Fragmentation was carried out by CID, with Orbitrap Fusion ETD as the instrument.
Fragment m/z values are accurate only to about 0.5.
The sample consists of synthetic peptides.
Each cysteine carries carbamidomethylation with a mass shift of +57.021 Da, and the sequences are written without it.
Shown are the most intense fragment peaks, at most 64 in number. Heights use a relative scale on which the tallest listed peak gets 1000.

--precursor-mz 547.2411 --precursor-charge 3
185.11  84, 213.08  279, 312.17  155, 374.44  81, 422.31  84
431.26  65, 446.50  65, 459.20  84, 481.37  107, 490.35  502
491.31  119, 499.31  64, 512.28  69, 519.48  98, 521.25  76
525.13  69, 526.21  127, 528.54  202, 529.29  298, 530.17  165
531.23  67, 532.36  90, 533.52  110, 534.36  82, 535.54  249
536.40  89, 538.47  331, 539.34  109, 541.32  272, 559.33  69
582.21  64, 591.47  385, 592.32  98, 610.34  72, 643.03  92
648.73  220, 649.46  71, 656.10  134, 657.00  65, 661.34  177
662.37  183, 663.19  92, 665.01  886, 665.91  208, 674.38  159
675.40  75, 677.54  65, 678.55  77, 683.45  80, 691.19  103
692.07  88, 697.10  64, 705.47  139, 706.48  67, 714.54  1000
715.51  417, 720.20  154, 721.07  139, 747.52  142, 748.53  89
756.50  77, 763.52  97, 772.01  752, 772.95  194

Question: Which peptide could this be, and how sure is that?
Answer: PDVFSDSSMDHFQK
Confidence: very strong, 99%
Alternatives: none found

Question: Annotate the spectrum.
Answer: 714.54: y12++, 665.01: y11++, 772.01: y13++, 490.35: y8++, 591.47: y10++, 213.08: b2+, 661.34: b6+, 674.38: y5+, 312.17: b3+, 747.52: b13++, 185.11: a2+, 422.31: y3+, 459.20: b4+, 683.45: b12++, 675.40: y5+ isotope, 559.33: y4+, 431.26: a4+